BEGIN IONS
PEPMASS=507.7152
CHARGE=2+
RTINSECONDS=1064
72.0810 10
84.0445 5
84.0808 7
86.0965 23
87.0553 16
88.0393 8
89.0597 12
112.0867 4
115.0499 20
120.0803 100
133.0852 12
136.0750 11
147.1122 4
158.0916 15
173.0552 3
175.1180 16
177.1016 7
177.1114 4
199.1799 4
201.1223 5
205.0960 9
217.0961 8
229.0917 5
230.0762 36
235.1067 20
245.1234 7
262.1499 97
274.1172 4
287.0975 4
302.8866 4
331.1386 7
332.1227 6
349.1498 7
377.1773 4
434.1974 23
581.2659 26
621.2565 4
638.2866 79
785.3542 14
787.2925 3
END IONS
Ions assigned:
175.12,y1 +R
262.15,y2 +S
377.18,y3 +D
434.20,y4 +G
581.27,y5 +F
638.29,y6 +G
785.35,y7 +F
115.05,b2 +GG
230.08,b3 +N(+0.98)
158.09,y1-NH3
245.12,y2-NH3
621.26,y6-NH3
87.06,a2
173.06,internal-GN(+0.98)
177.10,internal-FG-CO
205.10,internal-FG
88.04,immonium D
112.09,immonium R-NH3
120.08,immonium F
Top candidate: GGN(+0.98)FGFGDSR
ID confidence: firm, 98%
Modifications: deamidation on N3
Molecular formula: C43H59N13O16
Theoretical neutral mass: 1013.4203 Da
Intensity explained: 75%
Bond coverage: 8 of 9
Protein: Heterogeneous nuclear ribonucleoproteins A2/B1 (Hnrnpa2b1, O88569)
Organism: Mus musculus
Order taken from the database: none

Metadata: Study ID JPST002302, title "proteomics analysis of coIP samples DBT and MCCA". Taxon: Mus musculus. Sample details: genotype: wild type; treatment: anti-DBT antibody pull-down. The proteins underwent trypsin digestion. Instrument: Q Exactive, HCD.